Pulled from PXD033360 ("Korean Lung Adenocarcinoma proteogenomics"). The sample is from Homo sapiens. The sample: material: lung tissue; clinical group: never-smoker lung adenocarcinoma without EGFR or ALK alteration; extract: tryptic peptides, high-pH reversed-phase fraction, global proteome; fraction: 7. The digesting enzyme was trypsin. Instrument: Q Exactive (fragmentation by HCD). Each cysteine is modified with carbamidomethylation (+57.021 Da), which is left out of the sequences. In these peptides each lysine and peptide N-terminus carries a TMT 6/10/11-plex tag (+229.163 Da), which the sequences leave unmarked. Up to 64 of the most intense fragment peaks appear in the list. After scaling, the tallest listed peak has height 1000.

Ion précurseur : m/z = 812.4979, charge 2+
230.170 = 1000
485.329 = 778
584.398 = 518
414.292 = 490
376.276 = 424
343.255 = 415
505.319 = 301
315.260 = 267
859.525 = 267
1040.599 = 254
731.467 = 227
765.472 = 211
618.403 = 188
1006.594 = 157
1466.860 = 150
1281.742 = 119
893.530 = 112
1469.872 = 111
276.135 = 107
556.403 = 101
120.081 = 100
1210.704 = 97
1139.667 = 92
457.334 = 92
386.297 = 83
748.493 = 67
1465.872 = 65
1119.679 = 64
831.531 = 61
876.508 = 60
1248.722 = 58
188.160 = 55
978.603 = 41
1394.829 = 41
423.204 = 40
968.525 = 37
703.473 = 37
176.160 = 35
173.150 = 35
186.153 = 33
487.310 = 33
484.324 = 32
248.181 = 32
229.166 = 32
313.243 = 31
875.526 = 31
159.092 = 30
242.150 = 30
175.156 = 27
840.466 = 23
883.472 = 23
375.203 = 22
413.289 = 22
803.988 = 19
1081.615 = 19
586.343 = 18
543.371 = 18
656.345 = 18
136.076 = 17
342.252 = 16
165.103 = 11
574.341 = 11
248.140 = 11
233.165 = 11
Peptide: LAAVFQFIEK, 99%
Calculated mass: 1622.9802 Da
Matched intensity: 87%
Bond coverage: 9 of 9
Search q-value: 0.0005
Measured neutral mass: 1622.981 Da
Residues the ladder does not order: none
Explained peaks: 120.08 imm(F); 230.17 cleaved tag; 242.15 int. AAV; 248.14 int. FQ-CO; 276.14 int. FQ; 315.26 a1; 343.26 b1; 375.20 int. VFQ; 376.28 y1; 386.30 a2; 414.29 b2; 423.20 int. FQF; 457.33 a3; 485.33 b3; 487.31 y2-H2O; 505.32 y2; 556.40 a4; 584.40 b4; 618.40 y3; 703.47 a5; 731.47 b5; 765.47 y4; 803.99 p-NH3²⁺; 831.53 a6; 859.53 b6; 875.53 y5-H2O; 876.51 y5-NH3; 893.53 y5; 978.60 a7; 1006.59 b7; 1040.60 y6; 1119.68 b8; 1139.67 y7; 1210.70 y8; 1248.72 b9; 1281.74 y9